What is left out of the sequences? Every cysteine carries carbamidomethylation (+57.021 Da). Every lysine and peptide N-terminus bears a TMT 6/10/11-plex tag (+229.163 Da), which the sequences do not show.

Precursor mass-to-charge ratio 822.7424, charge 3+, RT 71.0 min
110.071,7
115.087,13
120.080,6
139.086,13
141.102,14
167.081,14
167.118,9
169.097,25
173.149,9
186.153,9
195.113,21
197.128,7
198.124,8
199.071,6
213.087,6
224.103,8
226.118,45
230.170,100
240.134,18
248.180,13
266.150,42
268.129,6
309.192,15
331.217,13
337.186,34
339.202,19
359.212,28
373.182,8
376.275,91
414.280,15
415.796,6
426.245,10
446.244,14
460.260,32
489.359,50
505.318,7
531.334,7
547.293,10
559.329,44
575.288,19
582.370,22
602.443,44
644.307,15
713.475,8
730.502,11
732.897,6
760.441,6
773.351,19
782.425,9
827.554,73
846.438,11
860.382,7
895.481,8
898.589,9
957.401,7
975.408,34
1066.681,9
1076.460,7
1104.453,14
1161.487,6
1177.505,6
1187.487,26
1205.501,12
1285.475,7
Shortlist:
#1 ESES[+79.9663]ESDETPPAAPQLIK 80%
#2 ESESES[+79.9663]DETPPAAPQLIK 20%
Positional isomers that this scan does not fully resolve.
Marked peaks (best match):
  376.275 y1
  489.359 y2
  602.443 y3
  730.502 y4
  827.554 y5
  414.280 y5++
  898.589 y6
  1066.681 y8
  582.370 y9++
  359.212 b1
  446.244 b2
  575.288 b3
  713.475 y4-NH3
  644.307 b4-H3PO4
  773.351 b5-H3PO4
  860.382 b6-H3PO4
  975.408 b7-H3PO4
  1104.453 b8-H3PO4
  1205.501 b9-H3PO4
  1285.475 b9-H2O
  331.217 a1
  547.293 a3
  141.102 int(PA-CO)
  167.118 int(PP-CO)
  169.097 int(PA)
  195.113 int(PP)
  198.124 int(PQ-CO)
  226.118 int(PQ)
  240.134 int(PAA)
  266.150 int(PPA)
  337.186 int(PPAA)
  339.202 int(PQL)
  230.170 intact tag

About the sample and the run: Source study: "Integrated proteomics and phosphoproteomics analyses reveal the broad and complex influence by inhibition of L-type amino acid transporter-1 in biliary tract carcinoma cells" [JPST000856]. Sample origin: Homo sapiens. The sample: strain: HuCCT1; material: biliary tract cancer cells; extract: IMAC phosphopeptide enrichment. Proteolytic enzyme: trypsin. MS instrument: Q Exactive.